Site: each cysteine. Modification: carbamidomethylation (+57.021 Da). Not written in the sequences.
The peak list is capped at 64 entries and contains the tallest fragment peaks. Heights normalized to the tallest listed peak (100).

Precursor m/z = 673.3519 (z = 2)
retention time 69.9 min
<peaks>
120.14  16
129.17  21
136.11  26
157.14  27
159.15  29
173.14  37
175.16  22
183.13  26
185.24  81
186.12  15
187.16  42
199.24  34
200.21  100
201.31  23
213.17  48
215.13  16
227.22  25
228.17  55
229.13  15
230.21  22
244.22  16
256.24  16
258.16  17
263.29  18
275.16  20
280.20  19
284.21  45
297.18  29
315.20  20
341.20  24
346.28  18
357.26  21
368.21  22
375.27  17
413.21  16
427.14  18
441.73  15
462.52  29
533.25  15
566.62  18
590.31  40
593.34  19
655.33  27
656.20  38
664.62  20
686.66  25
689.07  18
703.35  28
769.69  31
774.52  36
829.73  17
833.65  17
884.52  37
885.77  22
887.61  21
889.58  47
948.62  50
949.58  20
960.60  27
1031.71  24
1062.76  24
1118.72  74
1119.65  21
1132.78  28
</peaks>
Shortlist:
1. NLSAADALGADLSK (prob. 0.99)
Molecular formula: C56H96N16O22; Error: +0.5 ppm; Cleavages seen: 9 of 13; Protein: Uncharacterized protein (DR_0459, Q9RX56); Protein's organism: Deinococcus radiodurans; Precursor neutral mass: 1344.689 Da
Identified fragments:
mz,ion
129.17,y1-H2O
200.21,a2
228.17,b2
297.18,b3-H2O
315.20,b3
368.21,b4-H2O
533.25,y5
590.31,y6
664.62,prec-H2O++
703.35,y7
774.52,y8
884.52,b10
889.58,y9
960.60,y10
1031.71,y11
1118.72,y12
1119.65,y12 isotope

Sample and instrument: Sample: Deinococcus radiodurans R1 = ATCC 13939 = DSM 20539. Sample details: strain: R1 (ATCC 13939); material: whole-cell lysate; genotype: wild type; treatment: 8-oxoG-modified RNA bait; medium: TGY; time: harvested at OD600 0.8; extract: RNA affinity pull-down eluate. The peptides result from digestion with trypsin. The peptide ions were fragmented by HCD. Fragment m/z values are accurate only to about 0.5.